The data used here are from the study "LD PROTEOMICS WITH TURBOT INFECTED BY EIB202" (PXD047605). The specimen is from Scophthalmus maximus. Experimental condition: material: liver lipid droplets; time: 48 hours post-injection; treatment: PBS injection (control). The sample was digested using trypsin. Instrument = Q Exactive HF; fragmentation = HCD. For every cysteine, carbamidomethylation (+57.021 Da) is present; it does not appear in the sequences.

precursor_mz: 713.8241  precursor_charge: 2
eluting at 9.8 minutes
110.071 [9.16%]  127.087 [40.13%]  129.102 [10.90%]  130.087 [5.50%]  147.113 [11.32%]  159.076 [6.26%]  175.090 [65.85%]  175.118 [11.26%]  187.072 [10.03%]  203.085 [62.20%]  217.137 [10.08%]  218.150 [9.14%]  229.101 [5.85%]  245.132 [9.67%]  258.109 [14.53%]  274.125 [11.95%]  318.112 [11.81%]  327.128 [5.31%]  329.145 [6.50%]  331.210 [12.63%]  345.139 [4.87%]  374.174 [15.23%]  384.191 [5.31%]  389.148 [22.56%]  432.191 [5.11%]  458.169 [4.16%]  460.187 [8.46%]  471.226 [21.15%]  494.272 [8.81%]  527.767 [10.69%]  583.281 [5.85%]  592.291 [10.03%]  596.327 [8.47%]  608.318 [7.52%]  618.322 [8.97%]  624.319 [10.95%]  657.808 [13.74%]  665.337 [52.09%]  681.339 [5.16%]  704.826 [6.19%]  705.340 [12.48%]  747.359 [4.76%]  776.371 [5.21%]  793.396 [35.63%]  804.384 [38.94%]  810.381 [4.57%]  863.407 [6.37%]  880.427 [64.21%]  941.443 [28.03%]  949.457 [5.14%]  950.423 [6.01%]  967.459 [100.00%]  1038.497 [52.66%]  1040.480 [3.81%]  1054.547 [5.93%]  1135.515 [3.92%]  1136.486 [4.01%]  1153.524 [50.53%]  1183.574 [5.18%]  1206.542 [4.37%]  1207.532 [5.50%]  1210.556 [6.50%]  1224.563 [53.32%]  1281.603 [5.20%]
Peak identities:
175.118: y1
331.210: y3
494.272: y4
608.318: y5
665.337: y6
793.396: y7
880.427: y8
967.459: y9
1038.497: y10
1153.524: y11
1224.563: y12
203.085: b2
274.125: b3
389.148: b4
460.187: b5
776.371: y7-NH3
863.407: y8-NH3
949.457: y9-H2O
1135.515: y11-H2O
1206.542: y12-H2O
1207.532: y12-NH3
175.090: a2
432.191: a5
159.076: int AS
187.072: int AD
258.109: int ADA
318.112: int MAD
345.139: int ADAS
First choice: AMADASSQGNYGVR [99%]
Molecular formula: C57H91N19O22S; Precursor error: +2.1 ppm; Bonds covered: 11 of 13; Source protein: 15-hydroxyprostaglandin dehydrogenase [NAD(+)] (hpgd, A0A2U9BQ77); Position in protein: 164-177; Neutral mass: 1425.634 Da
Likely co-fragmented peptide: LMELHGEGGASGAAK/2 at m/z 714.35, with y1 147.113, y2 218.150, b2 245.132, b3 374.174, y8 618.322, b5 624.319, b6 681.339, y9 747.359, y10 804.384, b7 810.381, y11 941.443, y13 1183.574, b13 1210.556